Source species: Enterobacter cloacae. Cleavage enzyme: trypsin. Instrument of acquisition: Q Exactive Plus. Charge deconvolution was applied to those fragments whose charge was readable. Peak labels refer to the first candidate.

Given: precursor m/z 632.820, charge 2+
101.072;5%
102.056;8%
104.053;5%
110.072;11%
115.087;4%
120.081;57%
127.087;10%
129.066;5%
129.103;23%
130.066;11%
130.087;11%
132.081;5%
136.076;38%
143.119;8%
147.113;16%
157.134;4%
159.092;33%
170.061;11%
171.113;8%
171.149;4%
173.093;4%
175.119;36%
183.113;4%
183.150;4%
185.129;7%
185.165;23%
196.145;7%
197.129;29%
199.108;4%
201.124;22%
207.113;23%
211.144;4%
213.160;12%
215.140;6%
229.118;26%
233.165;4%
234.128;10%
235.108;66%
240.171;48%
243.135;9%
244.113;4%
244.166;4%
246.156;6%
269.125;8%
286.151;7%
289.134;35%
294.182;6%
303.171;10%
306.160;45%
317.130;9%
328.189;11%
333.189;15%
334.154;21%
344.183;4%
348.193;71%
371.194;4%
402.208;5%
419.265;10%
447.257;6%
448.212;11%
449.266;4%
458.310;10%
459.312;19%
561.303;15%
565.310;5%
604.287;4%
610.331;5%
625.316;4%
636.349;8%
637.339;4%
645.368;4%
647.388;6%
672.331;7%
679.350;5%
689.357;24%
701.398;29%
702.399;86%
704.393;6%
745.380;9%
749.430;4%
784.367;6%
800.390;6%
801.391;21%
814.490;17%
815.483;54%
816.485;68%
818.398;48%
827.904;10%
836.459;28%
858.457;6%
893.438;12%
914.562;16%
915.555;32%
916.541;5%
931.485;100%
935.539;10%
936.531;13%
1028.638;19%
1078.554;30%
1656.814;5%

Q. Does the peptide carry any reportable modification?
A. No.

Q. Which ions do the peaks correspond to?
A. {"175.119": "y1 +R", "246.156": "y2 +A", "333.189": "y3 +S", "448.212": "y4 +D", "561.303": "y5 +L", "689.357": "y6 +Q", "818.398": "y7 +E", "931.485": "y8 +L", "1078.554": "y9 +F", "334.154": "b2 +WF", "672.331": "y6-NH3", "800.390": "b6-NH3", "306.160": "a2", "371.194": "internal LEQ", "101.072": "imm Q", "102.056": "imm E", "120.081": "imm F", "159.092": "imm W"}

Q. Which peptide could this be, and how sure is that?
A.
  WFLEQLDSAR	almost certain

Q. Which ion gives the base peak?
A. The ion y8 gives the peak at m/z 931.485; it corresponds to the last 8 residues (LEQLDSAR), charge 1+.

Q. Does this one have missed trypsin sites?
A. Count: 0.